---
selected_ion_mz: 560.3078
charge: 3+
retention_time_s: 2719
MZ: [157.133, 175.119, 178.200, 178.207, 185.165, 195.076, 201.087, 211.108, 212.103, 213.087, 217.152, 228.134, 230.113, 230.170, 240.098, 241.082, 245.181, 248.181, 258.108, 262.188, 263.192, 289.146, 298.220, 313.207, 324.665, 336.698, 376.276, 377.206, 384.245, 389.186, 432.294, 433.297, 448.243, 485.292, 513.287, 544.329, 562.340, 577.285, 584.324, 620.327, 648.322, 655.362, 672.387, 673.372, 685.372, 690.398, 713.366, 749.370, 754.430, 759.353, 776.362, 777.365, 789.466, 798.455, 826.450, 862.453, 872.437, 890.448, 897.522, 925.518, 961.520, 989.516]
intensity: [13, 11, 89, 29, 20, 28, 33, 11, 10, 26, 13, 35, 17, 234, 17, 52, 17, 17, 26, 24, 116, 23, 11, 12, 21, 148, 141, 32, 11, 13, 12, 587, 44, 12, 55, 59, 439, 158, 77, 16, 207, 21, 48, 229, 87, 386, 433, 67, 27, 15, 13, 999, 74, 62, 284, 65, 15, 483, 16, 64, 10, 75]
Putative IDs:
1. [+42.0106]-M[+15.9949]DVEK[+229.1629]VADQK[+229.1629], probability 85%
Modified residues: acetylation on the N-terminus, oxidation on M1, a TMT 6/10/11-plex tag on K5 and a TMT 6/10/11-plex tag on K10 | Elemental formula: C66[13C]8H125N15[15N]2O24S | Precursor mass error: +0.2 ppm | Share of listed intensity explained: 36% | Backbone bonds with an ion: 3 of 9 | Observed mass: 1677.902 Da | Order taken from the database: M1-K5, A7-Q9
Labelled peaks: {"230.17": "cleaved tag", "241.08": "b2-CH4SO", "336.70": "y4-H2O++", "376.28": "y1", "672.39": "y4-H2O", "673.37": "y4-NH3", "690.40": "y4", "789.47": "y5", "826.45": "b5-CH4SO", "862.45": "a5", "872.44": "b5-H2O", "890.45": "b5", "925.52": "b6-CH4SO", "961.52": "a6", "989.52": "b6"}

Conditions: This sample is of Mus musculus origin. Sample details: run type: fraction series; material: liver; genotype: Hlcs floxed; time: 24 h fasted; tmt mix: eGFP-injected control and iCre-injected Hlcs liver knockout; fraction: 23. Cleaved with trypsin. Fragmentation was carried out by HCD, with Orbitrap Fusion Lumos as the instrument.